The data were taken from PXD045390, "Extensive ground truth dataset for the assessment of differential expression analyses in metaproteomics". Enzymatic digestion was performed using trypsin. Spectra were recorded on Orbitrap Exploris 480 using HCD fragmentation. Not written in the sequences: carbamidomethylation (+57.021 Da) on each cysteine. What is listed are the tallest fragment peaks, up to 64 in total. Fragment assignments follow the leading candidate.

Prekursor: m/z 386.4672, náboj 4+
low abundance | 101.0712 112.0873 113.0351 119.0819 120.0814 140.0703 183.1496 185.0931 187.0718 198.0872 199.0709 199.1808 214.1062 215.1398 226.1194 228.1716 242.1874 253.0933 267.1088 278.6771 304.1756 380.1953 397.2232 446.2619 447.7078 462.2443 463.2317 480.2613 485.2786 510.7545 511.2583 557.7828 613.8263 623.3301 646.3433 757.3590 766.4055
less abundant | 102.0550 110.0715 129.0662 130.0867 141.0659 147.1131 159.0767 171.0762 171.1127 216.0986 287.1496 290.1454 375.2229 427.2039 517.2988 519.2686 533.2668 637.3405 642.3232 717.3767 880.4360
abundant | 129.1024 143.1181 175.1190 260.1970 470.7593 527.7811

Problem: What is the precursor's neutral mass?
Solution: 1541.840 Da, i.e. (m/z − 1.00728) × 4.

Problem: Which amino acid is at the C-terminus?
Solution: K, lysine.

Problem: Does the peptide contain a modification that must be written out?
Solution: No modification to report.

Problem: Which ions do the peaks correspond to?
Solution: {"147.1131": "y1 +K", "260.1970": "y2 +I", "375.2229": "y3 +D", "446.2619": "y4 +A", "517.2988": "y5 +A", "646.3433": "y6 +E", "717.3767": "y7 +A", "480.2613": "y9^2 +NK", "171.1127": "b2 +AV", "485.2786": "b5 +KEG", "129.1024": "y1-H2O", "130.0867": "y1-NH3", "242.1874": "y2-H2O", "613.8263": "y12-H2O^2", "143.1181": "a2", "102.0550": "Imm-E"}

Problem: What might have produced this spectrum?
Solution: AVKEGVNKAEAADIK (almost certain)

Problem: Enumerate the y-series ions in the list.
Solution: y1, y2, y3, y4, y5, y6, y7 and y9.

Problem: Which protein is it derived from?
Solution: Large ribosomal subunit protein bL12 (rplL, Q1MIF0, Rhizobium johnstonii), residues 98 to 112; it is shared, with other genes numbering 1.

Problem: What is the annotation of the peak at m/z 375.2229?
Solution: m/z 375.2229 is identified as y3, representing the last 3 residues (DIK), charge 1+.